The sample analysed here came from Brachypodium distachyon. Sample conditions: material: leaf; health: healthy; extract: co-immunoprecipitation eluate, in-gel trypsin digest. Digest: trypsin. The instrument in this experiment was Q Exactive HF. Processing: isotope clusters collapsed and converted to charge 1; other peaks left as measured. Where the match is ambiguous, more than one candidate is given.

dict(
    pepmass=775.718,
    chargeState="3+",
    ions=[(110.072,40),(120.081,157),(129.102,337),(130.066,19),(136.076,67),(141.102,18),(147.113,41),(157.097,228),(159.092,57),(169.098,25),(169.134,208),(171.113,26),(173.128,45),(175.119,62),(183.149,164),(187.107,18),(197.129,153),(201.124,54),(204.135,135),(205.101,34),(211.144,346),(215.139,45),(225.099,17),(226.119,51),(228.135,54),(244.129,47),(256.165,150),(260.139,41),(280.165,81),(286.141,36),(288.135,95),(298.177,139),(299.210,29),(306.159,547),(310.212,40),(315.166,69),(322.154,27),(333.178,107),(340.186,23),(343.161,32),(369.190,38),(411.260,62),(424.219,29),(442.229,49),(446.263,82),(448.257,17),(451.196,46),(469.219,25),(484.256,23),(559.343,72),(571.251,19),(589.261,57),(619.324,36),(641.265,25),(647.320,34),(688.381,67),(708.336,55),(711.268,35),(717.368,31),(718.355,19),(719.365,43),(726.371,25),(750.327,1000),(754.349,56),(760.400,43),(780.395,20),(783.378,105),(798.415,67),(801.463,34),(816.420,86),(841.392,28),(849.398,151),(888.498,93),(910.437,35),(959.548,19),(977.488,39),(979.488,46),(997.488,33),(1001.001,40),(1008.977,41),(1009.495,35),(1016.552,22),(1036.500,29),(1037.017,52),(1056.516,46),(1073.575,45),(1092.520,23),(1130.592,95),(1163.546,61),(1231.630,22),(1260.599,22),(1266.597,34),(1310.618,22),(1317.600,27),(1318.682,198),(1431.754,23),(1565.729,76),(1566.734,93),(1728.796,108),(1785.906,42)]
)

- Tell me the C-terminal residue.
  Arginine, R.

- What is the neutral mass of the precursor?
  2324.132 Da, calculated as (m/z − 1.00728) × 3.

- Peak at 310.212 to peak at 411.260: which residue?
  Difference 101.048, in line with threonine (T) (residue mass 101.048).

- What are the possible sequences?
  LPVTWYPASFADKVPMTDMR
How sure: confident

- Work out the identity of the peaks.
  120.081 imm. F
136.076 imm. Y
141.102 int. PA-CO
159.092 imm. W
169.098 int. PA
169.134 int. PV-CO
173.128 int. VT-CO
175.119 y1
183.149 a2
197.129 int. PV
201.124 int. VT
211.144 b2
244.129 int. DK
260.139 int. TW-CO
280.165 int. PVT-H2O
288.135 int. TW
298.177 int. PVT
306.159 y2
310.212 b3
315.166 int. ADK
411.260 b4
451.196 int. TWY
484.256 int. PVTW
589.261 int. PASFAD
647.320 int. PVTWY
750.327 y6
760.400 b6
783.378 y14^2
849.398 y7
977.488 y8
1092.520 y9
1163.546 y10
1310.618 y11
1565.729 y14
1566.734 y14 isotope
1728.796 y15
1785.906 b16-H2O

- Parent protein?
  Fibronectin type III-like domain-containing protein (LOC100820868, A0A0Q3EAL0), residues 587 to 606.

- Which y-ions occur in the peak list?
  y1, y2, y6, y7, y8, y9, y10, y11, y14 and y15.

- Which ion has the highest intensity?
  You are looking at y6 at m/z 750.327, which corresponds to the last 6 residues (PMTDMR), charge 1+.

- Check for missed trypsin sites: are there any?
  Missed cleavage count: 1; located after K13.